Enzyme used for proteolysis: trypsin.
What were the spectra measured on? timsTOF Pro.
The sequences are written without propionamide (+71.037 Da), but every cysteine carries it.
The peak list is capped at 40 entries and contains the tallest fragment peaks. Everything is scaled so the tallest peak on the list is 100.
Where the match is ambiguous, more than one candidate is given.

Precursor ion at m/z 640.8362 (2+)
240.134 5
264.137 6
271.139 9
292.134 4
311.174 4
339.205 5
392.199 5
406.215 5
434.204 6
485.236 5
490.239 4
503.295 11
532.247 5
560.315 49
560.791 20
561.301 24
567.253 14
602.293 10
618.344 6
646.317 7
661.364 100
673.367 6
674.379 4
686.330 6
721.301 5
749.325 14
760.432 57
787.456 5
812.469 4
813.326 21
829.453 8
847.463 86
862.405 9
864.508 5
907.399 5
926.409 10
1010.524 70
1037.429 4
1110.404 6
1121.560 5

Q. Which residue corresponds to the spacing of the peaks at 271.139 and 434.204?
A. The separation is 163.065, consistent with tyrosine (Y) at residue mass 163.063.

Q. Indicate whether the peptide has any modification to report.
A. None to report.

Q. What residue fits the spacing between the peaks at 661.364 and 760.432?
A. Observed difference: 99.068. Matching residue: valine (V). Residue mass: 99.068.

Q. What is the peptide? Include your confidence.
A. AAQYSVTGSAVAR, 0.99

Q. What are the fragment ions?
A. 503.30 y5 | 560.32 y6 | 661.36 y7 | 760.43 y8 | 847.46 y9 | 1010.52 y10 | 271.14 b3 | 434.20 b4 | 829.45 y9-H2O | 1121.56 y11-NH3 | 560.79 y11-H2O 2+ | 602.29 b6-H2O